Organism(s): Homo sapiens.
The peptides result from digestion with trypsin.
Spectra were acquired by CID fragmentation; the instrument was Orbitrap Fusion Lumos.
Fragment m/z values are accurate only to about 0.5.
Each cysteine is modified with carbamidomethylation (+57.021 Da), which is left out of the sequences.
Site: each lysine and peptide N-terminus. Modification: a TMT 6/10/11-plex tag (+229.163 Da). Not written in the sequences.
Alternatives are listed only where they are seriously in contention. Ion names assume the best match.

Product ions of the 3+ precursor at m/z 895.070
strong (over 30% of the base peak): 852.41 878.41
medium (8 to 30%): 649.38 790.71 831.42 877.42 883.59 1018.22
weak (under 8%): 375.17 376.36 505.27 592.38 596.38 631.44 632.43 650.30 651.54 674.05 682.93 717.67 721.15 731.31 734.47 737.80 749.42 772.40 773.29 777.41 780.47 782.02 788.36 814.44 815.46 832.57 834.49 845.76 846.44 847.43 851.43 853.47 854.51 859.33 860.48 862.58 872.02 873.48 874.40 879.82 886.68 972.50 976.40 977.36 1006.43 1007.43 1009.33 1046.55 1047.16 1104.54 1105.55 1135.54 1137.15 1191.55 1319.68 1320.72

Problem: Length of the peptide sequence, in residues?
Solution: Its length is 21 residues.

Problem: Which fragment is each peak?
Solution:
- y1 +K, 376.36
- y2 +E, 505.27
- y3 +S, 592.38
- y4 +G, 649.38
- y7 +DNQ, 1006.43
- y8 +E, 1135.54
- y12^2, 790.71
- b7, 847.43
- b8 +E, 976.40
- b9 +Q, 1104.54
- b10 +S, 1191.55
- b10^2, 596.38
- b11 +Q, 1319.68
- b18^2, 1046.55
- y6-H2O, 873.48
- b17^2 or y16-H2O^2, 1018.22
- y4 13C, 650.30
- b8 13C, 977.36
- b9 13C, 1105.55
- b11 13C, 1320.72

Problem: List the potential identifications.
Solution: SADGASEEQSQNDEDNQGSEK (confidence 0.99)

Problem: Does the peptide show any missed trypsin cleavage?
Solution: No site was missed.

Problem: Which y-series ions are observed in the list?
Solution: y1, y2, y3, y4, y7, y8 and y12.

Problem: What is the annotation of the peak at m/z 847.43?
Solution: It is b7 at m/z 847.43: the first 7 residues (SADGASE), charge 1+.

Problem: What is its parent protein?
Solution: Small ribosomal subunit protein mS27 (MRPS27, Q92552), residues 292 to 312.